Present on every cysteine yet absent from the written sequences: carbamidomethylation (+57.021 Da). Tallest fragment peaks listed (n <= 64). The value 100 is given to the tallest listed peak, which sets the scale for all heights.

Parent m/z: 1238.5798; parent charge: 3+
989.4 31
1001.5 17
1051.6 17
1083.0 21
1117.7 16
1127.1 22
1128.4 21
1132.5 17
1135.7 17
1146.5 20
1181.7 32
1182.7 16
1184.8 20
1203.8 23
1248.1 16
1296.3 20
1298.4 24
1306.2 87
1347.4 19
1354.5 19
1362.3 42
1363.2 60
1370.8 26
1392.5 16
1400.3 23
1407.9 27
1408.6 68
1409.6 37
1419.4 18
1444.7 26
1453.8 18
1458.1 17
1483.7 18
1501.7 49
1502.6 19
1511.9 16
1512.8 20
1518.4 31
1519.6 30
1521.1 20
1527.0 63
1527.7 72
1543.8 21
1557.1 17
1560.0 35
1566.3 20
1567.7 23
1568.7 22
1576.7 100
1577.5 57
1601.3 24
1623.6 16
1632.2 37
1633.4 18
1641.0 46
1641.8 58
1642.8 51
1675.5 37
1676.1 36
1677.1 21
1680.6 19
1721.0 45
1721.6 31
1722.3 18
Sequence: EILGTAQSVGCNVDGR[Label:13C(6)15N(4)]HPHDIIDDINSGAVECPAS (0.70)
Neutral mass: 3712.718 Da
Ions assigned:
989.4 31 ?
1001.5 17 ?
1051.6 17 ?
1083.0 21 ?
1117.7 16 ?
1127.1 22 ?
1128.4 21 ?
1132.5 17 ?
1135.7 17 y_21++
1146.5 20 ?
1181.7 32 ?
1182.7 16 ?
1184.8 20 ?
1203.8 23 b_34+++
1248.1 16 b_23++
1296.3 20 ?
1298.4 24 ?
1306.2 87 ?
1347.4 19 ?
1354.5 19 ?
1362.3 42 b_25++
1363.2 60 ?
1370.8 26 ?
1392.5 16 ?
1400.3 23 ?
1407.9 27 ?
1408.6 68 y_26++
1409.6 37 ?
1419.4 18 b_26++
1444.7 26 b_14
1453.8 18 ?
1458.1 17 y_27++
1483.7 18 b_15-H2O
1501.7 49 ?
1502.6 19 ?
1511.9 16 ?
1512.8 20 ?
1518.4 31 ?
1519.6 30 ?
1521.1 20 ?
1527.0 63 b_29++
1527.7 72 ?
1543.8 21 y_15-NH3
1557.1 17 ?
1560.0 35 ?
1566.3 20 ?
1567.7 23 ?
1568.7 22 ?
1576.7 100 b_30++
1577.5 57 ?
1601.3 24 ?
1623.6 16 ?
1632.2 37 ?
1633.4 18 ?
1641.0 46 b_31++
1641.8 58 ?
1642.8 51 ?
1675.5 37 ?
1676.1 36 ?
1677.1 21 ?
1680.6 19 ?
1721.0 45 b_32++
1721.6 31 ?
1722.3 18 ?

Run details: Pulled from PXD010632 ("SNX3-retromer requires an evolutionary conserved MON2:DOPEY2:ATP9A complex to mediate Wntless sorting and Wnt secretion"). Organism: Homo sapiens. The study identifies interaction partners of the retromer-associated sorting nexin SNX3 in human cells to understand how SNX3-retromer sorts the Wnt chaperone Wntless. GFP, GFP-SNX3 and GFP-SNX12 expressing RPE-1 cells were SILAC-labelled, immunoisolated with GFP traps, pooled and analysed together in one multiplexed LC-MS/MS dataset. Sample conditions: strain: RPE-1; material: cell lysate; extract: GFP nanotrap immunoprecipitation; silac channels: GFP (light), GFP-SNX3 (medium), GFP-SNX12 (heavy). The peptides come from proteins digested with trypsin. Mass spectrometer: LTQ Orbitrap Velos. Fragmentation method: CID. Expect fragment mass errors of up to 0.5 m/z.